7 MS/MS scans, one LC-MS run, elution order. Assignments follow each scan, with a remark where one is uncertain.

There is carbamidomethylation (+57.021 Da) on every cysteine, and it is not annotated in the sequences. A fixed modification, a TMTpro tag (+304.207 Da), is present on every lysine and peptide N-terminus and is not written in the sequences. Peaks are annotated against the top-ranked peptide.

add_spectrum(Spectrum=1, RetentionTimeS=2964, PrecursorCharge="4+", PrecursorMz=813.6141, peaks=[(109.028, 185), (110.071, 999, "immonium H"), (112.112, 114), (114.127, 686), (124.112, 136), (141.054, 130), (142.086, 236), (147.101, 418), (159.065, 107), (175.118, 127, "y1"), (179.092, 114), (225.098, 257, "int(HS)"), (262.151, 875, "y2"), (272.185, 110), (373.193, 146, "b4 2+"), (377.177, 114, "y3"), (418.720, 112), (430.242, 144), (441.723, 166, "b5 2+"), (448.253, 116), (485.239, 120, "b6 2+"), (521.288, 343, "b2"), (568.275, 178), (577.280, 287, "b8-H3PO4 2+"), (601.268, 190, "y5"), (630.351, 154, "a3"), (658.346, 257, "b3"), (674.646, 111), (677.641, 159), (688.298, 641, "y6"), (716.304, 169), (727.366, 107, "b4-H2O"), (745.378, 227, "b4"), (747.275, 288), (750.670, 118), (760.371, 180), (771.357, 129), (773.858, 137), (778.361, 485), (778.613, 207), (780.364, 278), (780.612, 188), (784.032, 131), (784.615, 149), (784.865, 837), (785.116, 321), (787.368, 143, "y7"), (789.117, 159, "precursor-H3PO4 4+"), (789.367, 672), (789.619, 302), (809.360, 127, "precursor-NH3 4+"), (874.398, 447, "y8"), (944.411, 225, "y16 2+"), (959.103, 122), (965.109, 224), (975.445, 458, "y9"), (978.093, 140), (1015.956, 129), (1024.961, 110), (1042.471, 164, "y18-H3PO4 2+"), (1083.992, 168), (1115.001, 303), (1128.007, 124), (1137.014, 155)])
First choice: SEHSHSTT[Phospho]LPRDY[Phospho]STLTSVSSHDSR - tentative; or SEHSHST[Phospho]TLPRDY[Phospho]STLTSVSSHDSR - speculative

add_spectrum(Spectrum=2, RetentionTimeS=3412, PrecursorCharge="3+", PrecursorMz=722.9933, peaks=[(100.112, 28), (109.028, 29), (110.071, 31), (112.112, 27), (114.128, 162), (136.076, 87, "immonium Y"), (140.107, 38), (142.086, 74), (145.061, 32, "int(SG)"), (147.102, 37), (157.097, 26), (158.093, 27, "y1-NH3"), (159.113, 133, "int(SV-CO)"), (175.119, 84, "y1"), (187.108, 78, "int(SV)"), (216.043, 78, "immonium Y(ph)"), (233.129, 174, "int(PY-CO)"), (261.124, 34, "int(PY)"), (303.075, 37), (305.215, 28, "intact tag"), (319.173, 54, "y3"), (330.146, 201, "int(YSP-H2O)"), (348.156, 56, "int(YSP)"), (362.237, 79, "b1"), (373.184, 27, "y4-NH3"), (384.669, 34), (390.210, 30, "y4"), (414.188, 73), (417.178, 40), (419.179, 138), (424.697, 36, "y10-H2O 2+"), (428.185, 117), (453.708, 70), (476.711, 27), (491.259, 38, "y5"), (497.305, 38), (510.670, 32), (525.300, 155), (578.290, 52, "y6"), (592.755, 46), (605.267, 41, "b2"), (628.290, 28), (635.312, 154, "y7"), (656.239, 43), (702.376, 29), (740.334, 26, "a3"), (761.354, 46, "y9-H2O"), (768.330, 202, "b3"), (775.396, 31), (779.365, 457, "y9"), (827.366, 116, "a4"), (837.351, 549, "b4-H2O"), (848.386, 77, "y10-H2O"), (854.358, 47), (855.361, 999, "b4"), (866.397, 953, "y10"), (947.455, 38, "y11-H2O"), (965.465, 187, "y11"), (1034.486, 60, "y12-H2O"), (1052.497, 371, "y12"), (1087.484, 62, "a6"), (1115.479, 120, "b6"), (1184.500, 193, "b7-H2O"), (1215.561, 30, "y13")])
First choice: GY[Phospho]YSPYSVSGSGSTAGSR - tentative; or GYY[Phospho]SPYSVSGSGSTAGSR - tentative

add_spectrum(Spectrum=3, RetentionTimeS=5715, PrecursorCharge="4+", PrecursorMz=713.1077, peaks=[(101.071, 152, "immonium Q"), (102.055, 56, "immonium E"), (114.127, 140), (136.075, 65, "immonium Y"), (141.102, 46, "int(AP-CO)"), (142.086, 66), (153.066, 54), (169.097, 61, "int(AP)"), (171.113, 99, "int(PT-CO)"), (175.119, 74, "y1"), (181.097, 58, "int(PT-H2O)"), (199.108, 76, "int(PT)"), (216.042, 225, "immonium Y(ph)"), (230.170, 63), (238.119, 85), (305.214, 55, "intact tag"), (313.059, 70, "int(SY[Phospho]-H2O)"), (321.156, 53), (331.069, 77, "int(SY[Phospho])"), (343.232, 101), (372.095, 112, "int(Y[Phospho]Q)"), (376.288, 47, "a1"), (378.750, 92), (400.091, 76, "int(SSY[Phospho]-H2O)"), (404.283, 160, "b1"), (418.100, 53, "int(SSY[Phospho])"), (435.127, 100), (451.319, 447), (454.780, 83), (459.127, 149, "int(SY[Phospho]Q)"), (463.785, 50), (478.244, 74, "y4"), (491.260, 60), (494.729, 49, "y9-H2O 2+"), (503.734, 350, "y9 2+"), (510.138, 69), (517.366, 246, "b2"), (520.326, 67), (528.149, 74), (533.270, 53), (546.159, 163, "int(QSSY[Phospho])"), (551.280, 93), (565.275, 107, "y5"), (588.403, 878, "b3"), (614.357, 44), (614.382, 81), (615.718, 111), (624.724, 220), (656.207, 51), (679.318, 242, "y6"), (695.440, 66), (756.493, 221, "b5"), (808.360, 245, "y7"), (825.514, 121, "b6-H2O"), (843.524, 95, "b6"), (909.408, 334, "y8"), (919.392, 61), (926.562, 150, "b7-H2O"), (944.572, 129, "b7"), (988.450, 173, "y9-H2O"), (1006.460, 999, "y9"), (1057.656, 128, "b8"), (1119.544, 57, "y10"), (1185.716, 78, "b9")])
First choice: VLAPASTLQSSY[Phospho]QIPTENSMTAR - fair; or VLAPASTLQSS[Phospho]YQIPTENSMTAR - speculative; or VLAPASTLQS[Phospho]SYQIPTENSMTAR - speculative

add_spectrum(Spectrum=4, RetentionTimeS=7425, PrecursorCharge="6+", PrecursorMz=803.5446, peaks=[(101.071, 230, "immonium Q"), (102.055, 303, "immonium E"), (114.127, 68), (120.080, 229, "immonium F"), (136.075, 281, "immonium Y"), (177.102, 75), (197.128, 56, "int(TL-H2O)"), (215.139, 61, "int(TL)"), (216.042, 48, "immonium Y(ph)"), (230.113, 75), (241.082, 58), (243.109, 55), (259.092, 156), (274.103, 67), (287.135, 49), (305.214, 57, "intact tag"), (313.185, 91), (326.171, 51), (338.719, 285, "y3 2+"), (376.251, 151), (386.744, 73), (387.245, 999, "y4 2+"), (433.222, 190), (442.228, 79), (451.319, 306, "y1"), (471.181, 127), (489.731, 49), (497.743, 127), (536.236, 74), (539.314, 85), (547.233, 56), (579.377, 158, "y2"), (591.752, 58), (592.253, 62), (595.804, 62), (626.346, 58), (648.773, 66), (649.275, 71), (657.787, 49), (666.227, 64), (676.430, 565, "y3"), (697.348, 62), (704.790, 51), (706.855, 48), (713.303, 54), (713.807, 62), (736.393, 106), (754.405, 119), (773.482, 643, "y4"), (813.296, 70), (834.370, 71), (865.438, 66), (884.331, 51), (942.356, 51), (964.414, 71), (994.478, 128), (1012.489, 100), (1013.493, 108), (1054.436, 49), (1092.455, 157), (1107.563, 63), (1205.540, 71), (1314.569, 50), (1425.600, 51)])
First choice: FLSTY[Phospho]DGAETLCLEDIY[Phospho]TENVLEVWADVGM[Oxidation]AGPPQK - speculative; or FLS[Phospho]TY[Phospho]DGAETLCLEDIYTENVLEVWADVGM[Oxidation]AGPPQK - speculative; or FLST[Phospho]Y[Phospho]DGAETLCLEDIYTENVLEVWADVGM[Oxidation]AGPPQK - speculative; or FLSTY[Phospho]DGAET[Phospho]LCLEDIYTENVLEVWADVGM[Oxidation]AGPPQK - speculative

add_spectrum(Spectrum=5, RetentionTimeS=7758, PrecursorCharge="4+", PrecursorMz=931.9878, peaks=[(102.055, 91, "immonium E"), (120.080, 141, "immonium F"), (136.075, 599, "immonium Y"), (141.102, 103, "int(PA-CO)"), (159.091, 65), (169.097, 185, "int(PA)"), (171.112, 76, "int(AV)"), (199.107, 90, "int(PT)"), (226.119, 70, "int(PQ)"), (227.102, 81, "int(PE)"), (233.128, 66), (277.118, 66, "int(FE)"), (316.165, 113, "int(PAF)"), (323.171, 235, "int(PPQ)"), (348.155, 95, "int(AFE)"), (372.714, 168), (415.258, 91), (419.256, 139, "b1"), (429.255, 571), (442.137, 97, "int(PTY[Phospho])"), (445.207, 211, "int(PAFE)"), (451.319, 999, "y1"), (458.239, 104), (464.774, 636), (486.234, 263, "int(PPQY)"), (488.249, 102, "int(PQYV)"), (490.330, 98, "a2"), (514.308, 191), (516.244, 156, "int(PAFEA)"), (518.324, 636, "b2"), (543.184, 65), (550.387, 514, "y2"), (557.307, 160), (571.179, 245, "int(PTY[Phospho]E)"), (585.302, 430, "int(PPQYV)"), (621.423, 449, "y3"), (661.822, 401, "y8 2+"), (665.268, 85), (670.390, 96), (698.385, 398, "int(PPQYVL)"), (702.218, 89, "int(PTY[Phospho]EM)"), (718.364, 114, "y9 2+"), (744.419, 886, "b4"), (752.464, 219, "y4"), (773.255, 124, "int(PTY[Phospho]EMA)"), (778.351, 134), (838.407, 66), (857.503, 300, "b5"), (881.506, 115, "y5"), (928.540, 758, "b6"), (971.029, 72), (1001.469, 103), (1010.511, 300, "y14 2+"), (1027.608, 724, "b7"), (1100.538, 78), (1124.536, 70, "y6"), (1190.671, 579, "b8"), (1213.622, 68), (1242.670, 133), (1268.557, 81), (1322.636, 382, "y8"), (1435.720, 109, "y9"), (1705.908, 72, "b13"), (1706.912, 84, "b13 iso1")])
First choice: NVPEIAVYPAFEAPPQYVLPTY[Phospho]EMAVK - firm
Molecular formula: C160[13C]14H265N32[15N]4O49PS | Precursor error: +1.6 ppm | Bonds covered: 16 of 26

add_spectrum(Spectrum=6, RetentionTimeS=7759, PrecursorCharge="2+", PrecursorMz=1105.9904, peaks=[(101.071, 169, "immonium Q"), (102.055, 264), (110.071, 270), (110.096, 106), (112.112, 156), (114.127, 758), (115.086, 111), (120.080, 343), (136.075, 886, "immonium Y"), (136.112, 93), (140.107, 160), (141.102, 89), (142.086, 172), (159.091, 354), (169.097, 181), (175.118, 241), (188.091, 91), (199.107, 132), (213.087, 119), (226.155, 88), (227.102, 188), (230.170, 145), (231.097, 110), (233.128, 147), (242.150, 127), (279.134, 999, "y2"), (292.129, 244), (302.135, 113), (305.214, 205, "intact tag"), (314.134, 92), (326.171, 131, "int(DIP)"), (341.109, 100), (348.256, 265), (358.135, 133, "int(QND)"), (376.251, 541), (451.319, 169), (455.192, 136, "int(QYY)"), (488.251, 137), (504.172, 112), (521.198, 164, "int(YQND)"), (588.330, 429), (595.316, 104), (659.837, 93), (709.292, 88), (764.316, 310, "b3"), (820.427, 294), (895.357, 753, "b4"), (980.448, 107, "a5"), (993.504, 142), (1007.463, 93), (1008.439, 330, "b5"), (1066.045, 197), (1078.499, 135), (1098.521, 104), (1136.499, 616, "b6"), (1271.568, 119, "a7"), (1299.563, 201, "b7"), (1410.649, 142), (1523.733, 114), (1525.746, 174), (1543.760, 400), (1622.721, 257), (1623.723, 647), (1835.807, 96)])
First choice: TY[Phospho]DMIQYYQNDIPY - good
Molecular formula: C92[13C]7H141N18[15N]2O33PS | Precursor error: +2.7 ppm | Bonds covered: 6 of 13

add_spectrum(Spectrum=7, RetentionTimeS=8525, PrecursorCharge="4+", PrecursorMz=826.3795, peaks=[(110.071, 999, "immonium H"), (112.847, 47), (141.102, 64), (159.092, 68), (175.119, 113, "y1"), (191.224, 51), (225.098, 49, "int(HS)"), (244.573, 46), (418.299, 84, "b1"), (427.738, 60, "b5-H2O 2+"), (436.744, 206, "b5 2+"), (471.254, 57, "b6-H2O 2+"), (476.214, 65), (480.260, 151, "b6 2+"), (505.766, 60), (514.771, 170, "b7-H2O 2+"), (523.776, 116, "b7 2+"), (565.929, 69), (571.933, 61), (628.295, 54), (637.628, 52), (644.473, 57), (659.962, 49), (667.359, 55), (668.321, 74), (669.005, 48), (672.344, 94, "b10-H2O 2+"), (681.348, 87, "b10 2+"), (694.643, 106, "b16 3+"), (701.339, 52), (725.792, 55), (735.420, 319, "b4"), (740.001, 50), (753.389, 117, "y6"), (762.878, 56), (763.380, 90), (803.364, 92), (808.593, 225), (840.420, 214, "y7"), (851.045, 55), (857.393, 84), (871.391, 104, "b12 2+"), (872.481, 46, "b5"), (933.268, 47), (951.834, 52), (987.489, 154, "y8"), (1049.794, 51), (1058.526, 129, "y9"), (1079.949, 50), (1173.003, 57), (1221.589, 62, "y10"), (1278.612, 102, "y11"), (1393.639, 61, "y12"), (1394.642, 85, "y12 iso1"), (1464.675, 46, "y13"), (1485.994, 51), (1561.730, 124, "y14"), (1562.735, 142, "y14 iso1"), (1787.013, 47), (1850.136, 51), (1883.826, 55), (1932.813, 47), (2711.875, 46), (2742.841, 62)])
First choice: LSTEHSSVSEY[Phospho]HPADGYAFSSNIYTR - good
Molecular formula: C136[13C]7H210N35[15N]2O51P | Precursor error: -0.0 ppm | Bonds covered: 16 of 25

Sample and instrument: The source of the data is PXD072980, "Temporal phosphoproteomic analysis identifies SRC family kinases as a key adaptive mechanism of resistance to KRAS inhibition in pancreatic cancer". Sample from Homo sapiens. Sample details: strain: Panc 04.03; material: pancreatic cancer cells. Proteins were proteolysed with trypsin. Instrument used: Orbitrap Exploris 480. Fragmentation used: HCD.